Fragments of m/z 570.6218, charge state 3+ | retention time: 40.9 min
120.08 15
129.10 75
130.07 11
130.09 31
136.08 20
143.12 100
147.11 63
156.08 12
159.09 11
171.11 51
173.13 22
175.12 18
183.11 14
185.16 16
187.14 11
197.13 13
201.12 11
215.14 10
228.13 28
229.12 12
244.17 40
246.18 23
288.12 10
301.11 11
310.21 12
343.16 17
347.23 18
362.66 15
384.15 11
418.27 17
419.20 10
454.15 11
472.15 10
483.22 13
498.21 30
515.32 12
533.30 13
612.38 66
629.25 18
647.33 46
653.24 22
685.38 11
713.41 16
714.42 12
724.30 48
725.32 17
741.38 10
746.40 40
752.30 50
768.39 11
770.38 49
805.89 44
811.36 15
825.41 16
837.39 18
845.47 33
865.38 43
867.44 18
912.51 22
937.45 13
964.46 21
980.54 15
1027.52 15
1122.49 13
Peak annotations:
y1 147.11
y2 246.18
y3 347.23
y4 418.27
y5 533.30
y6 647.33
y7 746.40
y8 845.47
y14++ 770.38
y15++ 805.89
b2 171.11
b3 228.13
b6 653.24
b7 752.30
b8 865.38
b9 964.46
y1-H2O 129.10
y1-NH3 130.09
y4-NH3++ 201.12
a2 143.12
a8 837.39
internal DAT 288.12
internal NDA 301.11
First choice: VAGNEC(+57.02)VIVVNDATVK + a sodium ion in place of a proton (+21.982 Da) (site open)
Match confidence: fairly high
From protein: Propionyl CoA carboxylase beta subunit (lpg1827, Q5ZUH1)
Species: Legionella pneumophila

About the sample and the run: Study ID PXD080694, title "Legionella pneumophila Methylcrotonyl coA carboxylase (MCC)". The study's record names Legionella pneumophila subsp. pneumophila and Legionella pneumophila subsp. pneumophila str. Philadelphia 1. Sample conditions: strain: Philadelphia 1 (ATCC 33152); extract: StrepXT affinity purification, SDS-PAGE gel band. Digestion enzyme: trypsin. Instrument of acquisition: Orbitrap Exploris 240.